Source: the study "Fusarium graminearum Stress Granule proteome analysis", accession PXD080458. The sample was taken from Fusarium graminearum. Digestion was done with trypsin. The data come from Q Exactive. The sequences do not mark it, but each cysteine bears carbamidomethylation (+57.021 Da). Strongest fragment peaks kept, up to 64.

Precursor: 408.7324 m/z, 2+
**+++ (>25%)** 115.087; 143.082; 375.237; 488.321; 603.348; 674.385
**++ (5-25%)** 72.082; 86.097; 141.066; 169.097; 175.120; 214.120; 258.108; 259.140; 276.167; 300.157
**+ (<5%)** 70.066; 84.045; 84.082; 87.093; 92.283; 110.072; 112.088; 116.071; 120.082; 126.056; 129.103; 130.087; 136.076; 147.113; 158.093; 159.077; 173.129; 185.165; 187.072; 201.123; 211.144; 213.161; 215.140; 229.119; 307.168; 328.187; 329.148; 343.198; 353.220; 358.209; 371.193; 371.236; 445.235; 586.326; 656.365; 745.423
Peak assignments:
115.087 → a(2)
143.082 → b(2)
488.321 → y(4)
674.385 → y(6)
375.237 → y(3)
603.348 → y(5)
86.097 → imm(L/I)
175.120 → y(1)
276.167 → y(2)
259.140 → y(2)-NH3
300.157 → internal ADL
258.108 → internal AAD
214.120 → b(3)
72.082 → imm(V)
201.123 → internal VT
187.072 → internal AD
159.077 → internal AD-CO
229.119 → internal DL
329.148 → b(4)
745.423 → y(7)
358.209 → y(3)-NH3
371.193 → internal AADL
185.165 → internal LV-CO
112.088 → imm(R-NH3)
213.161 → internal LV
158.093 → y(1)-NH3
173.129 → internal VT-CO
328.187 → internal DLV
586.326 → y(5)-NH3
Candidate peptides:
- AAADLVTR, 99%
Elemental formula: C34H61N11O12
Matched intensity: 90%
Bonds covered: 7 of 7
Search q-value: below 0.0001
Species: Gibberella zeae
Observed mass: 815.450 Da
Stretches of unproven order: none